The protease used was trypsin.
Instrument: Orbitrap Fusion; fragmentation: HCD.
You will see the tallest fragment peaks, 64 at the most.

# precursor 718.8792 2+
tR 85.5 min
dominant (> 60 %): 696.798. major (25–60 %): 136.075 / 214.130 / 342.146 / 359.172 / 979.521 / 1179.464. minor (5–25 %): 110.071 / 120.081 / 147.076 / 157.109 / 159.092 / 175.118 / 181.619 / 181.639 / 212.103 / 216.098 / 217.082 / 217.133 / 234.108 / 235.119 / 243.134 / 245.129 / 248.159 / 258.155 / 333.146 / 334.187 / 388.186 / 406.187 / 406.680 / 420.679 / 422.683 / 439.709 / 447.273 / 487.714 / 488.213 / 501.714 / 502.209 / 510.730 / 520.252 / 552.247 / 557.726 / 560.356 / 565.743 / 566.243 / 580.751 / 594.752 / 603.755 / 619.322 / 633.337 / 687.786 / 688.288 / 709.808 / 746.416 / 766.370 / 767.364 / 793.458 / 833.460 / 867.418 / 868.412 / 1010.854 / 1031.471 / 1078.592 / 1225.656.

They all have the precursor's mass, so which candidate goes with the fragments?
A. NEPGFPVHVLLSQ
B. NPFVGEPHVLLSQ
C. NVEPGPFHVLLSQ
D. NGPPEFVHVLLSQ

NPFVGEPHVLLSQ, candidate B. Tally of matched b and y ions: 3 for A, 9 for B, 3 for C and 4 for D.

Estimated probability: 0.99
Peak identities:
979.521	y9
359.172	b3
342.146	b3-NH3
120.081	F immonium
234.108	y2
212.103	b2
147.076	y1
793.458	y7
1078.592	y10
439.709	b8++
560.356	internal-PHVLL
217.082	y2-NH3
1225.656	y11
110.071	H immonium
216.098	y2-H2O
334.187	internal-PHV
447.273	internal-PHVL